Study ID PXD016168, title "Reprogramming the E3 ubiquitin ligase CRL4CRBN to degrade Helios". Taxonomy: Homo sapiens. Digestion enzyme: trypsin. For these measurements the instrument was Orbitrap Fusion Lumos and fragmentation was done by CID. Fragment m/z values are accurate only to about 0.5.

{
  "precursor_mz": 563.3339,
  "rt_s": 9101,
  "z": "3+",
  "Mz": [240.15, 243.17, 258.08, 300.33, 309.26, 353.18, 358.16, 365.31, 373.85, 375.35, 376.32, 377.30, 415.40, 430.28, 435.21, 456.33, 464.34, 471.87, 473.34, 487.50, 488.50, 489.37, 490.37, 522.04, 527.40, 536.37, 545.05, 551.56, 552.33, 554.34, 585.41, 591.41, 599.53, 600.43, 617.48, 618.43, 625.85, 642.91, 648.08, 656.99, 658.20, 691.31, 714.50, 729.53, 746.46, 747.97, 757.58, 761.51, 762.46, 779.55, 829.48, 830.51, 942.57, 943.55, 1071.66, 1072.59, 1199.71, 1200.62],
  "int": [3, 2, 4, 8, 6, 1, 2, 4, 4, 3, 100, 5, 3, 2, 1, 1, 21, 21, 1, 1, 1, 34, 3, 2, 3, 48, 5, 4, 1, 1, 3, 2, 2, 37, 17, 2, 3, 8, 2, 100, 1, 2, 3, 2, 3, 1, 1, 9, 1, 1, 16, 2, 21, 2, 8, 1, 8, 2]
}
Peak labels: 376.32: y1 +K[TMT6plex] | 489.37: y2 +I | 617.48: y3 +Q | 309.26: y3++ | 746.46: y4 +E | 373.85: y4++ | 585.41: b3 +[TMT6plex]-ILE | 714.50: b4 +E | 829.48: b5 +D | 415.40: b5++ | 942.57: b6 +L | 471.87: b6++ | 1071.66: b7 +E | 536.37: b7++ | 1199.71: b8 +Q | 600.43: b8++ | 656.99: b9++ +I | 729.53: y4-NH3 | 527.40: b7-H2O++ | 591.41: b8-H2O++ | 648.08: b9-H2O++ | 377.30: y1 isotope | 490.37: y2 isotope | 618.43: y3 isotope | 830.51: b5 isotope | 943.55: b6 isotope | 1072.59: b7 isotope | 1200.62: b8 isotope
Sequence: [TMT6plex]-ILEEDLEQIK[TMT6plex]
Probability correct: 0.99
Lower-ranked matches: -
Modified residues: a TMT 6/10/11-plex tag on the N-terminus and a TMT 6/10/11-plex tag on K10; Elemental formula: C70[13C]8H132N14[15N]2O24; Intensity explained: 83%; Bond coverage: 7 of 9; Protein match: Centrosome-associated protein CEP250 (CEP250, Q9BV73); Observed mass: 1686.980 Da